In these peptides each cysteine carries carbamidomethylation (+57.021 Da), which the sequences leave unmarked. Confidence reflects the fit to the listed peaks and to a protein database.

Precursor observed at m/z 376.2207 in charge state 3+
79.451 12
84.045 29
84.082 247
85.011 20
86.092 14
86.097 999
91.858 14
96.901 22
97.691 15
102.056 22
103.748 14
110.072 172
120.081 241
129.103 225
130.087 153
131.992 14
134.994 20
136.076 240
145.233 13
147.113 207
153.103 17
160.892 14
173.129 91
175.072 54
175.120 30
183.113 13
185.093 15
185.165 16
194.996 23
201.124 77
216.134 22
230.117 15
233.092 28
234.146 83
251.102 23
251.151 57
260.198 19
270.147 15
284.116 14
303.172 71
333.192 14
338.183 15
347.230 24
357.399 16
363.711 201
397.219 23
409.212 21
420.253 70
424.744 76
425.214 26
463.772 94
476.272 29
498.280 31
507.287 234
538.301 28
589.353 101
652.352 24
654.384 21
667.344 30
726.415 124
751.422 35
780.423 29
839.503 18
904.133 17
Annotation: y1 +K = 147.113; y2 +S = 234.146; y3 +L = 347.230; y4 +E = 476.272; y5 +L = 589.353; y6 +H = 726.415; y6++ = 363.711; y7 +L = 839.503; y7++ = 420.253; y8++ +S = 463.772; y9++ +S = 507.287; b2 +IS = 201.124; b5 +SLH = 538.301; b7 +LE = 780.423; y1-H2O = 129.103; y1-NH3 = 130.087; y2-H2O = 216.134; y9-H2O++ = 498.280; b2-H2O = 183.113; b3-H2O = 270.147; a2 = 173.129; SS internal = 175.072; LH internal = 251.151; SLH internal = 338.183; SSLH internal = 425.214; imm. E-H2O = 84.045; imm. K-NH3 = 84.082; imm. L/I = 86.097; imm. E = 102.056; imm. H = 110.072
Candidate: ISSLHLELSK [firm, 99%]
Modifications: none
Calculated monoisotopic mass: 1125.6394 Da
Precursor error: +0.8 ppm
Share of listed intensity explained: 74%
Bonds covered: 9 of 9
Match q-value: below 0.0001
Observed mass: 1125.640 Da

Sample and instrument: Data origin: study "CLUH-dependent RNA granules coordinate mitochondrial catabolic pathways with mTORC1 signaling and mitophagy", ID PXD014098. Source species: Mus musculus. The sample: material: primary hepatocytes; genotype: liver-specific Cluh knockout. The digest was prepared with trypsin. Fragmentation was carried out by HCD, with Q Exactive as the instrument.